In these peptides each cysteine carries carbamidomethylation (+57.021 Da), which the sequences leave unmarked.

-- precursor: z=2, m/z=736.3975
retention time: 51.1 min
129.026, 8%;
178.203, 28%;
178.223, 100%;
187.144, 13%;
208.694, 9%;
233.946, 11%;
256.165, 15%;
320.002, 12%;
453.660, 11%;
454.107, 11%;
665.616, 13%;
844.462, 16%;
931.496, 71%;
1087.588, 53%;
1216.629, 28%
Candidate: AALEGVSK[GG]DLQAR
Certainty: probable
Other candidates: n/a
PTMs: a diglycine remnant of ubiquitin on K8
Share of listed intensity explained: 46%
Bond coverage: 4 of 12
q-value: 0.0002
Protein match: E3 ubiquitin-protein ligase TRIM32 (TRIM32, Q13049)
Protein positions: 168-180
Taxon: Homo sapiens
What each peak is: 844.46 = y6 | 931.50 = y7 | 1087.59 = y9 | 1216.63 = y10 | 256.17 = b3

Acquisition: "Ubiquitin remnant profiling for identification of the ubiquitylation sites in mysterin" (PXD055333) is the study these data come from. The specimen is from Homo sapiens. Conditions of this sample: strain: HEK293T; material: cells; genotype: mysterin RING finger mutant (H4014N) overexpression; extract: K-ε-GG ubiquitin remnant peptide enrichment. The proteins were cleaved with trypsin. How were the spectra acquired? On Orbitrap Fusion Lumos, using HCD.